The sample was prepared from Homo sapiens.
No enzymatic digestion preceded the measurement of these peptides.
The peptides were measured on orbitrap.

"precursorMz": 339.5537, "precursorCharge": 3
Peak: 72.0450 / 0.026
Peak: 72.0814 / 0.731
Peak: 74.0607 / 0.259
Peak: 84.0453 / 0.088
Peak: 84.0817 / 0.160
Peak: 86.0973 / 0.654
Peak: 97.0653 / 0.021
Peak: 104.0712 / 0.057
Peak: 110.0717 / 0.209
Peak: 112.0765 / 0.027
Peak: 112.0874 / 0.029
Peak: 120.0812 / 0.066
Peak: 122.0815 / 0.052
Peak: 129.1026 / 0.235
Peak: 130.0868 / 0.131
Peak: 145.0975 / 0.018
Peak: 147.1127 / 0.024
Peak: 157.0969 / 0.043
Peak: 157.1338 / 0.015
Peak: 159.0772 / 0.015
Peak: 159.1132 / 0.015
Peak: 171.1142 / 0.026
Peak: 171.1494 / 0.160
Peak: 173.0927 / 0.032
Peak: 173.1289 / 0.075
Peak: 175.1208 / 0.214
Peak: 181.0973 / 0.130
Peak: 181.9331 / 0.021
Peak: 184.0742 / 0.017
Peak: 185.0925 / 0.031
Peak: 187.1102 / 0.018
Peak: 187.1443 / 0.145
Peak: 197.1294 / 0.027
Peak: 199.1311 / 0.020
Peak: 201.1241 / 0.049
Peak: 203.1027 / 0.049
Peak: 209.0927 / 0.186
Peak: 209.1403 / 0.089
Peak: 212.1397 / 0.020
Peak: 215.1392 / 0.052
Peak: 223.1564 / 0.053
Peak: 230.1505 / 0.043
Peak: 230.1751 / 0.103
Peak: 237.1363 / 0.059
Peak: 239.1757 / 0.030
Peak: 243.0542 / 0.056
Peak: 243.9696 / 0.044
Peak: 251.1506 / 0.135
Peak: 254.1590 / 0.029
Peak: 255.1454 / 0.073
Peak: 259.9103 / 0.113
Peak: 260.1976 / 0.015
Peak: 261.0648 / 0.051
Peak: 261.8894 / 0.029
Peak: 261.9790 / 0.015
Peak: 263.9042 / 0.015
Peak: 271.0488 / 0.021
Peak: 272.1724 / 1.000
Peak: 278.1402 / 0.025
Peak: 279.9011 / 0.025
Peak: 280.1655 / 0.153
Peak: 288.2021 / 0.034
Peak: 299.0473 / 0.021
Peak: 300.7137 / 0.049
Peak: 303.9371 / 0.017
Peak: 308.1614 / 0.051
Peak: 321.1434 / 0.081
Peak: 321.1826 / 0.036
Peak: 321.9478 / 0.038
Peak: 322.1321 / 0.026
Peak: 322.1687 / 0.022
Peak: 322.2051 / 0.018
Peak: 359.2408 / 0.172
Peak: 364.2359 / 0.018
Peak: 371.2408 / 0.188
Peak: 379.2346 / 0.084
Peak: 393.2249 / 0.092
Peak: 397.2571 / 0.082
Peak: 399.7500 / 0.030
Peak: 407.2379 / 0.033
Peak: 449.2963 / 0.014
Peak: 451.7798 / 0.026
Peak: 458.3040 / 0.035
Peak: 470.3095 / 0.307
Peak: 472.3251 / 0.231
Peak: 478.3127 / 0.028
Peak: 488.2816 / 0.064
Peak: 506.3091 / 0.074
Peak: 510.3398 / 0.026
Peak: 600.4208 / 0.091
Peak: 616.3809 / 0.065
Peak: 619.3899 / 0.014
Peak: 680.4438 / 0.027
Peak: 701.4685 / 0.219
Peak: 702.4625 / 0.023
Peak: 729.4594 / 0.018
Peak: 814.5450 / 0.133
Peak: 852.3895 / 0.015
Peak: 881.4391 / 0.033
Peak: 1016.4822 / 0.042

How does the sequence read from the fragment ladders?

A neutral mass of 1015.639 Da follows from the precursor at m/z 339.5537 with charge 3+.

y series, C-terminal residue first, counted from water plus a proton (19.018):
y1 175.1208: +156.1030 = R
y2 288.2021: +113.0813 = L/I
y3 359.2408: +71.0387 = A
y4 472.3251: +113.0843 = L/I
y5 600.4208: +128.0957 = K
y6 701.4685: +101.0477 = T
y7 814.5450: +113.0765 = L/I
From the final y ion to the whole peptide (MH+): 202.10 = possibly T + T

That gives <gap 202.10>LTKLALR; these steps do not settle the rest. L = Leu or Ile.

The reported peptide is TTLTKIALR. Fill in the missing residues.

TT accounts for the 202.10 gap (calc. 202.095).
Calculated mass 1015.639 Da; observed 1015.639 Da.

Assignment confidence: 0.99
Peak annotations:
86.10 → L/I immonium
74.06 → a1
472.33 → y4
701.47 → y6
175.12 → y1
359.24 → y3
84.08 → K-NH3 immonium
814.55 → y7
600.42 → y5
300.71 → y5^2
203.10 → b2
458.30 → y8^2
288.20 → y2
185.09 → b2-H2O
112.09 → R-NH3 immonium
449.30 → y8-H2O^2